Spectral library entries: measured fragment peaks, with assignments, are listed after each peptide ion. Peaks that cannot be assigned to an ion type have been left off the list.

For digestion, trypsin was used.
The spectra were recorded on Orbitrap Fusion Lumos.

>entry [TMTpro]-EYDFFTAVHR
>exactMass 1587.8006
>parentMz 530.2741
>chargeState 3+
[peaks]
120.081 <68> (Imm-F)
175.119 <33> (y_1)
305.215 <19> (tag ion)
434.259 <32> (b_1)
482.283 <19> (y_4)
583.331 <51> (y_5)
712.344 <100> (b_3)
730.395 <28> (y_6)
831.420 <14> (a_4)
859.413 <19> (b_4)
992.499 <13> (y_8)
Posterior probability: 0.99